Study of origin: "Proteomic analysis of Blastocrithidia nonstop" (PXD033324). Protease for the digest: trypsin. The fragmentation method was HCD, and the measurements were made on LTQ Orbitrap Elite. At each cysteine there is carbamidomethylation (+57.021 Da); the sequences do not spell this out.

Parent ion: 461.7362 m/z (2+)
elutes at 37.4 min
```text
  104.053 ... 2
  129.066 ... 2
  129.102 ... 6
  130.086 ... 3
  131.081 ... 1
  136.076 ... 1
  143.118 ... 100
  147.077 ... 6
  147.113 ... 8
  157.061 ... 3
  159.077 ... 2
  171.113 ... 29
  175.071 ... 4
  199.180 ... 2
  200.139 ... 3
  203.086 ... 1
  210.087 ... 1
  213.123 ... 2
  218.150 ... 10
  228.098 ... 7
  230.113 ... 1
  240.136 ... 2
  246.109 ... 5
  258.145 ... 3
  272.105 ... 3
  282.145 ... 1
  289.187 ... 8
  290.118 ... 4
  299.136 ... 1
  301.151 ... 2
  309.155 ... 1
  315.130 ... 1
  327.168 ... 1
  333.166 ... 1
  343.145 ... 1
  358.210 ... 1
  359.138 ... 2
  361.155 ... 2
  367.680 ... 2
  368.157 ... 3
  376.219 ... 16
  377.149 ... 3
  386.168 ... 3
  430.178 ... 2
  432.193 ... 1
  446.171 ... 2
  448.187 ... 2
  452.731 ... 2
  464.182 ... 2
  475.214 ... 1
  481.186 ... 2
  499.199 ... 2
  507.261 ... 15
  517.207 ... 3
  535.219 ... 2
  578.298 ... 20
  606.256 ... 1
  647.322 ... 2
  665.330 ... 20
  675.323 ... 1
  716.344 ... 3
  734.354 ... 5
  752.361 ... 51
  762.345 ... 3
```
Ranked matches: {"GLSSAMSAAK": 0.99}
Modifications: none
Calculated mass: 921.4590 Da
Precursor error: -1.2 ppm
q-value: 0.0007
What each peak is:
- 104.053: imm M
- 129.102: y1-18
- 130.086: y1-17
- 131.081: internal SA-28
- 143.118: a2
- 147.077: internal SS-28
- 147.113: y1
- 157.061: internal SS-18
- 159.077: internal SA
- 171.113: b2
- 175.071: internal SS
- 200.139: y2-18
- 203.086: internal AM
- 218.150: y2
- 228.098: internal SSA-18
- 230.113: internal SAA
- 240.136: b3-18
- 246.109: internal SSA
- 258.145: b3
- 272.105: internal SAM-18
- 289.187: y3
- 290.118: internal SAM
- 327.168: b4-18
- 333.166: y7^2
- 358.210: y4-18
- 361.155: internal AMSA
- 367.680: y8-18^2
- 376.219: y4
- 377.149: internal SSAM
- 452.731: prec-18^2
- 507.261: y5
- 578.298: y6
- 647.322: y7-18
- 665.330: y7
- 734.354: y8-18
- 752.361: y8